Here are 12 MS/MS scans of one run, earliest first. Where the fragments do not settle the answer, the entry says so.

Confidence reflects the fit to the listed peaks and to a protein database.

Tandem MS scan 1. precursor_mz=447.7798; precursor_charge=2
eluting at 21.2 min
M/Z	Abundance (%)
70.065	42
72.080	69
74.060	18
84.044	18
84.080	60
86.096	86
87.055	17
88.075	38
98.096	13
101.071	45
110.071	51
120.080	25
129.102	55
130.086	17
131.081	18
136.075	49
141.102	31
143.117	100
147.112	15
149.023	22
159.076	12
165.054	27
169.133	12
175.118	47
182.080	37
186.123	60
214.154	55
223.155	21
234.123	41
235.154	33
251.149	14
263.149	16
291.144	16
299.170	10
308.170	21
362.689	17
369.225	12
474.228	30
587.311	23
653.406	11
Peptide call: [+57.0215]-AIGVKPPR
Est. probability: 0.25
Competing matches: other (confidence 0.75)
Fragment matches:
mz,ion
70.07,immonium P
72.08,immonium V
84.08,immonium K-NH3
86.10,immonium L/I
101.07,a1
175.12,y1
214.15,a2
299.17,b3
369.23,y3
653.41,y6

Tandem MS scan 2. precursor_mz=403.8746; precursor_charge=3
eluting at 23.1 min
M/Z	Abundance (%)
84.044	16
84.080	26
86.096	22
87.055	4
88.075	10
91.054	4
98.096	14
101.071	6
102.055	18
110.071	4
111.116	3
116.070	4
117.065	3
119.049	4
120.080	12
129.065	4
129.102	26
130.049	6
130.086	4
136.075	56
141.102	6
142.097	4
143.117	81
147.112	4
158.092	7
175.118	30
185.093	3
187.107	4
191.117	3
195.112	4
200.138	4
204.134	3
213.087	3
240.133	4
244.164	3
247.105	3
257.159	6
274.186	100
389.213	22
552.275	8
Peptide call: [+57.0215]-LKETEYDVR
Est. probability: 0.50
Competing matches: other (confidence 0.50)
Fragment matches:
mz,ion
84.04,immonium E-H2O
84.08,immonium K-NH3
86.10,immonium L/I
102.06,immonium E
136.08,immonium Y
141.10,b2-H2O(2+)
143.12,a1
158.09,y1-NH3
175.12,y1
195.11,y3(2+)
257.16,y2-NH3
274.19,y2
389.21,y3
552.28,y4

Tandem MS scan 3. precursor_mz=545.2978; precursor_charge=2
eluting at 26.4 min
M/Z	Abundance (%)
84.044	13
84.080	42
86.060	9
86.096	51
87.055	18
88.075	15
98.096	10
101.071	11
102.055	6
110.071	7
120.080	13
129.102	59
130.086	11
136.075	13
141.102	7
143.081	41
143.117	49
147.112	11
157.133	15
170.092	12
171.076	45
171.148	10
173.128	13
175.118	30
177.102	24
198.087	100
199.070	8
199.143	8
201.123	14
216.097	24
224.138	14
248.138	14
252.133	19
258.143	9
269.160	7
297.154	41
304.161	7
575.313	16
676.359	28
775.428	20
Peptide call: [+57.0215]-GTVVTGTLER
Est. probability: 0.65
Competing matches: other (confidence 0.35)
Fragment matches:
mz,ion
84.04,immonium E-H2O
86.10,immonium L/I
87.06,a1
102.06,immonium E
175.12,y1
198.09,b2-H2O
216.10,b2
258.14,int. VTG
297.15,b3-H2O
304.16,y2
575.31,y5
676.36,y6
775.43,y7

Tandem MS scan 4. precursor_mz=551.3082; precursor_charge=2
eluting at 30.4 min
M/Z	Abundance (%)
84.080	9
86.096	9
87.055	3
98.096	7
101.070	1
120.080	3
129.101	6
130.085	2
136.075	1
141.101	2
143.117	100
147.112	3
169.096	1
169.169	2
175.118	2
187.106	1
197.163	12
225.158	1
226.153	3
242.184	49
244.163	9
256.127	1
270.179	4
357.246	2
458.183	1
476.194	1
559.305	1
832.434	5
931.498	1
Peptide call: [+57.0215]-LVSSVSDLPK
Est. probability: 0.75
Competing matches: other (confidence 0.25)
Fragment matches:
mz,ion
84.08,immonium K-NH3
86.10,immonium L/I
129.10,y1-H2O
130.09,y1-NH3
143.12,a1
147.11,y1
169.10,int. VS-H2O
187.11,int. VS
226.15,y2-H2O
242.18,a2
244.16,y2
270.18,b2
357.25,y3
559.31,y5
832.43,y8
931.50,y9

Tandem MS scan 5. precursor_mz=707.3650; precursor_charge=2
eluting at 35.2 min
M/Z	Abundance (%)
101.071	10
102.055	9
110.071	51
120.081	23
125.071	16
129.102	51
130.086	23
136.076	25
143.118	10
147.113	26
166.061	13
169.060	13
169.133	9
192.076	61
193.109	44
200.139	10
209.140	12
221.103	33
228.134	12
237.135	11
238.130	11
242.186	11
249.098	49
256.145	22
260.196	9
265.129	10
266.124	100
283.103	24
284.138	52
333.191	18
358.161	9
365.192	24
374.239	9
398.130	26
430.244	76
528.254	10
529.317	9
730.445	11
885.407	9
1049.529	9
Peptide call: AH[+57.0215]VYVEEVPWK
Est. probability: 0.35
Competing matches: [+57.0215]-AHVYVEEVPWK (confidence 0.35); other (confidence 0.30)
Positional isomers that this scan does not fully resolve.
Fragment matches, assuming the first:
mz,ion
102.06,immonium E
110.07,immonium H
129.10,y1-H2O
130.09,y1-NH3
136.08,immonium Y
147.11,y1
238.13,a2
256.15,int. PW-CO
266.12,b2
284.14,int. PW
333.19,y2
358.16,int. VEE
365.19,b3
430.24,y3
528.25,b4
529.32,y4
885.41,b7
1049.53,y8

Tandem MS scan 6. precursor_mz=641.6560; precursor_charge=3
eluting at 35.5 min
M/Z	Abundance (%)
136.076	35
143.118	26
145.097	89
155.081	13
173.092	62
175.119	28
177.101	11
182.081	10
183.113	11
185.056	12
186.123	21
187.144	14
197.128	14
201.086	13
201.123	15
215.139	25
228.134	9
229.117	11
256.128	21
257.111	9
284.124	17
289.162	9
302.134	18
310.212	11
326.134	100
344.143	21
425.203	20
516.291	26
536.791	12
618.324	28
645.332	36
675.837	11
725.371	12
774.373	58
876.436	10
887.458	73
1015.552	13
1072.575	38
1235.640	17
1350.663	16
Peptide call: TATAEVDYGKLEENLNR
Est. probability: 0.99
Competing matches: -
Mass error: +4.2 ppm
Order not fixed by the main ion series: T1-A2, T3-E5, N14-L15
Fragment matches:
mz,ion
136.08,immonium Y
145.10,a2
155.08,b2-H2O
173.09,b2
175.12,y1
186.12,int. GK
201.09,int. AE
201.12,int. EV-CO
228.13,int. NL
229.12,int. EV
256.13,b3-H2O
284.12,int. TAE-H2O
289.16,y2
302.13,int. TAE
326.13,int. EVD-H2O
344.14,int. EVD
516.29,y4
536.79,y9(2+)
618.32,y10(2+)
645.33,y5
675.84,y11(2+)
725.37,y12(2+)
774.37,y6
887.46,y7
1015.55,y8
1072.58,y9
1235.64,y10
1350.66,y11

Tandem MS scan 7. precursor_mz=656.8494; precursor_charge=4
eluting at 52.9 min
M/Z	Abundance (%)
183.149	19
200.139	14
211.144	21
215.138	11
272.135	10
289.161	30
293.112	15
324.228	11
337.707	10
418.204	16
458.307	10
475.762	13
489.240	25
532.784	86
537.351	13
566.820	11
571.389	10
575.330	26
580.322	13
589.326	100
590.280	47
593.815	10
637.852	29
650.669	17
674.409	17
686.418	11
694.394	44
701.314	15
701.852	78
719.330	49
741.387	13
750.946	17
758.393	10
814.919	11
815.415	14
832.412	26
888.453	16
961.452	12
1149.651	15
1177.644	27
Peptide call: [+57.0215]-RIPLHFENIPLLYEIETAENR
Est. probability: 0.60
Competing matches: other (confidence 0.40)
Fragment matches:
mz,ion
183.15,int. IP-CO
211.14,int. IP
272.14,y2-NH3
289.16,y2
293.11,int. YE
324.23,int. IPL
337.71,b5(2+)
418.20,y3
475.76,b7(2+)
489.24,y4
532.78,b8(2+)
537.35,b4
580.32,b9-H2O(2+)
589.33,b9(2+)
637.85,b10(2+)
674.41,b5
694.39,b11(2+)
701.31,y6-H2O
719.33,y6
832.41,y7
961.45,y8
1149.65,a9
1177.64,b9

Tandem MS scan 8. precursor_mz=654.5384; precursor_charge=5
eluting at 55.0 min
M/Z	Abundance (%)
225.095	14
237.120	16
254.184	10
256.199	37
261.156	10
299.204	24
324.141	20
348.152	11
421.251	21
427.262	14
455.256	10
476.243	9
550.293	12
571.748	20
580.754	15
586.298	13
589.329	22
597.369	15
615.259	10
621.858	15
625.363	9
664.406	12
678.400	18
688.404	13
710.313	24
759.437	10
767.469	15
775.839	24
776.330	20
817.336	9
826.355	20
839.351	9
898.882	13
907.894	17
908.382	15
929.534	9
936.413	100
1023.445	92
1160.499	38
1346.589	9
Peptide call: [+57.0215]-IKQGLGLKFAELVYTGFWHSPEC[+57.0215]EFVR
Est. probability: 0.70
Competing matches: other (confidence 0.30)
Fragment matches:
mz,ion
225.10,int. HS
299.20,b2
324.14,int. WH
348.15,int. FAE
421.25,y3
427.26,b3
476.24,int. KFAE
550.29,y4
571.75,y9-H2O(2+)
580.75,y9(2+)
597.37,b5
621.86,b11(2+)
678.40,b12(2+)
710.31,y5
767.47,b7
775.84,y12(2+)
826.36,y13(2+)
898.88,y14-H2O(2+)
907.89,y14(2+)
936.41,y7
1023.45,y8
1160.50,y9
1346.59,y10

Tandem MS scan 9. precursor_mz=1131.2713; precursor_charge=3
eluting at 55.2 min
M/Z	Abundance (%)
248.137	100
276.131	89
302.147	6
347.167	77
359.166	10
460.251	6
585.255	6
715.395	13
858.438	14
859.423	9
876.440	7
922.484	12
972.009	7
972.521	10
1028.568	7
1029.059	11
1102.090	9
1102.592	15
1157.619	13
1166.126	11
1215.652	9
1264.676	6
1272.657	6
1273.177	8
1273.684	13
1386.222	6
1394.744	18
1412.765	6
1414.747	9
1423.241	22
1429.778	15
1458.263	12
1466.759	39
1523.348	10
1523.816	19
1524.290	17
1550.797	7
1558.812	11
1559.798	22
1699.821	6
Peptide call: [+57.0215]-AFAISGPFNVQFLVKGNDVLVIEC[+57.0215]NLRASR
Est. probability: 0.40
Competing matches: other (confidence 0.60)
Fragment matches:
mz,ion
248.14,a2
276.13,b2
302.15,int. GPF
347.17,b3
359.17,int. PFN
460.25,b4
715.40,y12(2+)
858.44,y15(2+)
859.42,y7-NH3
876.44,y7
922.48,y16(2+)
972.01,y17(2+)
1028.57,y18(2+)
1102.09,y19(2+)
1102.59,y19(2+) iso1
1157.62,y20-NH3(2+)
1166.13,y20(2+)
1215.65,y21(2+)
1272.66,y22(2+)
1386.22,y24-NH3(2+)
1394.74,y24(2+)
1412.77,y12-NH3
1414.75,y25-NH3(2+)
1423.24,y25(2+)
1429.78,y12
1458.26,y26-NH3(2+)
1466.76,y26(2+)
1558.81,y28(2+)

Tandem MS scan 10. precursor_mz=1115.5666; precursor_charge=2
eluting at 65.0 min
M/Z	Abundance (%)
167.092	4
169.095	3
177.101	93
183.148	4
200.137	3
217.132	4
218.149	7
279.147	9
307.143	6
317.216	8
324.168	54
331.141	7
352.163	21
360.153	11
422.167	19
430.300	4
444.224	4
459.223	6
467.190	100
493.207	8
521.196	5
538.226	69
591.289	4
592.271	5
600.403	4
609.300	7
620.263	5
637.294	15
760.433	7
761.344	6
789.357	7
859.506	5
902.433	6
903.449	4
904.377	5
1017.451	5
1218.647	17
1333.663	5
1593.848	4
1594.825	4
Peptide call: [+57.0215]-FFDAVFLDPFDVC[+57.0215]GLIVAK
Est. probability: 0.75
Competing matches: other (confidence 0.25)
Fragment matches:
mz,ion
177.10,a1
200.14,y2-H2O
218.15,y2
317.22,y3
324.17,a2
331.14,int. C[+57.0215]GL
352.16,b2
360.15,int. DPF
430.30,y4
444.22,int. C[+57.0215]GLI
459.22,int. PFDV
467.19,b3
538.23,b4
600.40,y6
609.30,a5
637.29,b5
760.43,y7
859.51,y8
1218.65,y11
1333.66,y12

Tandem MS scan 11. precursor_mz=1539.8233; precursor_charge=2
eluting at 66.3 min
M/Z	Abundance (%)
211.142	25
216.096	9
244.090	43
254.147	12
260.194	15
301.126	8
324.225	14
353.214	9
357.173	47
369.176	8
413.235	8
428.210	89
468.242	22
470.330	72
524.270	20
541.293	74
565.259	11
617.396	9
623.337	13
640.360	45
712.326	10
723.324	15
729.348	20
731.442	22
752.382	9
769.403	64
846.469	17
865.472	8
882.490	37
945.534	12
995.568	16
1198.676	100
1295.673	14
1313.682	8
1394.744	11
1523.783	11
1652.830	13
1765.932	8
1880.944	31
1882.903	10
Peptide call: [+57.0215]-ADIALVELLYHVEELDPGVVDNFPLLK
Est. probability: 0.75
Competing matches: other (confidence 0.25)
Fragment matches:
mz,ion
211.14,int. PL
216.10,a2
244.09,b2
254.15,int. PGV
260.19,y2
301.13,int. YH
324.23,int. PLL
353.21,int. PGVV
357.17,b3
369.18,int. DPGV
413.24,int. DIAL
428.21,b4
468.24,int. PGVVD
470.33,y4
541.29,b5
617.40,y5
640.36,b6
731.44,y6
769.40,b7
846.47,y7
882.49,b8
945.53,y8
995.57,b9
1198.68,y11
1394.74,b12
1523.78,b13
1652.83,b14
1765.93,b15
1880.94,b16

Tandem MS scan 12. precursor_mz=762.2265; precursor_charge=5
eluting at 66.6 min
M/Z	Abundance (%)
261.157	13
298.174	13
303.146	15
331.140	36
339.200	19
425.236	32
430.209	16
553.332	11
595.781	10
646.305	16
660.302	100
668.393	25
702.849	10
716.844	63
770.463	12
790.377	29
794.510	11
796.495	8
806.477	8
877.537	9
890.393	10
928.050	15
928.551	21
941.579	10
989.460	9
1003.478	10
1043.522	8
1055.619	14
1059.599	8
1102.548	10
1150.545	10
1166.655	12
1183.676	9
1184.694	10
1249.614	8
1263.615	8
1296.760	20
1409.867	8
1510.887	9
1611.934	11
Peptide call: [+57.0215]-IC[+57.0215]VGESLARM[+15.9949]ELFLFLTTILQNFKLKPLVDPK
Est. probability: 0.40
Competing matches: other (confidence 0.60)
Fragment matches:
mz,ion
261.16,int. LF
303.15,a2
331.14,b2
425.24,int. PLVD
430.21,b3
553.33,y5-H2O
595.78,b10(2+)
660.30,b11(2+)
668.39,y6
716.84,b12(2+)
770.46,y13(2+)
790.38,b13(2+)
928.05,y16(2+)
928.55,y16(2+) iso1
1043.52,b9

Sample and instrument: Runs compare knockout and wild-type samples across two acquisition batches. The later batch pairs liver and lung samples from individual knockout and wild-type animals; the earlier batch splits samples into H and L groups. Recorded for this sample: genotype: wild type. Proteins were subjected to digestion with trypsin. Fragmentation | HCD.